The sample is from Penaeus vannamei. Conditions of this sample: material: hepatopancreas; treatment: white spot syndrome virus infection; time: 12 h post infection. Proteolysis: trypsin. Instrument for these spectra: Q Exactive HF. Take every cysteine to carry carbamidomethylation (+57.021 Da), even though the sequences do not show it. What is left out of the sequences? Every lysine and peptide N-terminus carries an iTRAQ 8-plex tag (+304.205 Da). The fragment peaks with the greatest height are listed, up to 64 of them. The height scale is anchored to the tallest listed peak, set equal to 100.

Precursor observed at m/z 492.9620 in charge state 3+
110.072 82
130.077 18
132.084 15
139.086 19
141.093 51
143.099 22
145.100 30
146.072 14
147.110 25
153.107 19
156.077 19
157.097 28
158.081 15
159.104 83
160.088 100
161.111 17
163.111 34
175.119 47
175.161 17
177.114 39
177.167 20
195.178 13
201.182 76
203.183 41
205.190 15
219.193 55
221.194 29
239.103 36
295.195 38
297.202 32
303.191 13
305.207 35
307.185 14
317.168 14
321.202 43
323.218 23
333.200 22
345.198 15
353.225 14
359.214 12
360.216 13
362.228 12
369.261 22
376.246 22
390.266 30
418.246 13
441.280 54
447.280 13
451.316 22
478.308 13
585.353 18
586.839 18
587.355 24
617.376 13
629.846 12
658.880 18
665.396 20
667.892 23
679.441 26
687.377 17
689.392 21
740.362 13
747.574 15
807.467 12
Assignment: KHEGLER (good)
Modified residues: only the fixed ones
Formula: C50[13C]14H109N19[15N]2O18
Error: -1.9 ppm
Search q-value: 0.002
Order taken from the database: H2-L5
Ion assignments: 110.072 (Imm-H) | 175.119 (y1) | 587.355 (b5^2+) | 369.261 (b1^2+) | 740.362 (y6)